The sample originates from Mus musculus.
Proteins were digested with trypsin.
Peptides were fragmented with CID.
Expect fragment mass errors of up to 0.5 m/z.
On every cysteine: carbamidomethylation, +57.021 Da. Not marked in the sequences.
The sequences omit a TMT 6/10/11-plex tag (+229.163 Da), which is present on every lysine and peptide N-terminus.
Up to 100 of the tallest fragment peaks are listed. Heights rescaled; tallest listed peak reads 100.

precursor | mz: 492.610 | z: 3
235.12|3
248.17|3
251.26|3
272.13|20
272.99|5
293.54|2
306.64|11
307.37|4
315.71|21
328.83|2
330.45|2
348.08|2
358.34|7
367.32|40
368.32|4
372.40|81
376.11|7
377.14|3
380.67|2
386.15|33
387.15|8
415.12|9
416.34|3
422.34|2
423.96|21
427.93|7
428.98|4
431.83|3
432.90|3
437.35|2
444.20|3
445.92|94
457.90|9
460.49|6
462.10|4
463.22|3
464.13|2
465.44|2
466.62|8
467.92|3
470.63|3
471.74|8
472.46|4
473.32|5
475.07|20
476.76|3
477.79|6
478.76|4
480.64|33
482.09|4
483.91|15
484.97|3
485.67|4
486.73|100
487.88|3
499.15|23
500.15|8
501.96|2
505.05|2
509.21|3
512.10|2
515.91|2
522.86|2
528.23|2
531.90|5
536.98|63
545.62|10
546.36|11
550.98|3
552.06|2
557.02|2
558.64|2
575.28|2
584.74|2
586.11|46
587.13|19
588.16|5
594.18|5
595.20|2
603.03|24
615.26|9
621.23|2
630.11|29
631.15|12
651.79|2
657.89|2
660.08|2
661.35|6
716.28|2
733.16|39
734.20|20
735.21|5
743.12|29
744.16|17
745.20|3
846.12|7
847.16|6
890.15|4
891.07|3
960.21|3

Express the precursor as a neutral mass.
The value is 1474.808 Da, the product of (m/z − 1.00728) and 3.

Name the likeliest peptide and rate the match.
* GQSQLFSLNPR - 0.99

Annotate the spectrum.
- 272.13: y2
- 315.71: b4++
- 367.32: y6++
- 372.40: b5++
- 386.15: y3
- 415.12: b2
- 423.96: y7++
- 445.92: b6++
- 486.73: prec-H2O+++
- 499.15: y4
- 500.15: y4 isotope
- 501.96: b3
- 536.98: b8-H2O++
- 545.62: b8++
- 586.11: y5
- 587.13: y5 isotope
- 603.03: b9++
- 630.11: b4
- 631.15: b4 isotope
- 733.16: y6
- 734.20: y6 isotope
- 743.12: b5
- 744.16: b5 isotope

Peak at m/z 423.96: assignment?
It is y7++ at m/z 423.96: the last 7 residues (LFSLNPR), charge 2+.

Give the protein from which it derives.
Protocadherin gamma A11 (Pcdhga11, Q91XY8), residues 70 to 80.

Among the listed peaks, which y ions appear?
y2, y3, y4, y5, y6 and y7.